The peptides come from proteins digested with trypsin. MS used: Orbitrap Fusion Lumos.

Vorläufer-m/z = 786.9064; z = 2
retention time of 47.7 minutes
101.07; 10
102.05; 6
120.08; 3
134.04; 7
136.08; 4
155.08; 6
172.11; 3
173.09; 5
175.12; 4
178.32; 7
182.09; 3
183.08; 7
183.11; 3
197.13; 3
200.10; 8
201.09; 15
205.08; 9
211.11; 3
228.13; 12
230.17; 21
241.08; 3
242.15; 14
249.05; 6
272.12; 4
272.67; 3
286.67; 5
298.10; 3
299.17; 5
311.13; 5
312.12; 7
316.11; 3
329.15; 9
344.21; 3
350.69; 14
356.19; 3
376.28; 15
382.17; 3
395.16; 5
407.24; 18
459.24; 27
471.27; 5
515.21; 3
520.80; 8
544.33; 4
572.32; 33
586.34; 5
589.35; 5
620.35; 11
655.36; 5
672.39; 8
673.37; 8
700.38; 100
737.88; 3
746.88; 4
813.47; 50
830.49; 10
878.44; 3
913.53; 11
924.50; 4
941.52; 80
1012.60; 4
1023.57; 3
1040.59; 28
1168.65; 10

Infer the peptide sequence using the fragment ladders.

The neutral mass of the precursor (m/z 786.9064, 2+) is 1571.798 Da.

b-ion ladder, read starting at the N-terminus, from a single proton (1.007):
b1 344.21: +343.20 = N with the terminal +229.16
b2 459.24: +115.03 = D
b3 572.32: +113.08 = L/I
b4 700.38: +128.06 = Q
b5 813.47: +113.09 = L/I
b6 941.52: +128.05 = Q
b7 1040.59: +99.07 = V
b8 1168.65: +128.06 = Q
Delta (MH+ - H2O - last b): 386.14 = a stretch of undetermined residues

Result: [+229.1629]-NDLQLQVQ[gap 386.14], incomplete where a mass is shown. Any L could be I.

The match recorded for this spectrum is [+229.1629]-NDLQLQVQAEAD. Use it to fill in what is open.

386.14: AEAD, 386.144 by calculation
Calculated mass 1571.799 Da; observed 1571.798 Da.

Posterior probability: 0.99
Fragment matches: {"y1": 134.04, "y2": 205.08, "b1": 344.21, "b2": 459.24, "b3": 572.32, "b4": 700.38, "b5": 813.47, "b6": 941.52, "b7": 1040.59, "b8": 1168.65, "y3-H2O": 316.11, "y5-H2O": 515.21, "b6-NH3": 924.50, "b7-NH3": 1023.57, "a3": 544.33, "a4": 672.39, "a6": 913.53, "a7": 1012.60, "int. QA-CO": 172.11, "int. AE-CO": 173.09, "int. AE-H2O": 183.08, "int. QA": 200.10, "int. AE": 201.09, "int. QV": 228.13, "int. LQ": 242.15, "int. AEA": 272.12, "int. VQA": 299.17, "int. QAE-H2O": 311.13, "int. QAE": 329.15, "int. QVQ": 356.19, "imm Q": 101.07, "imm E": 102.05, "intact tag": 230.17}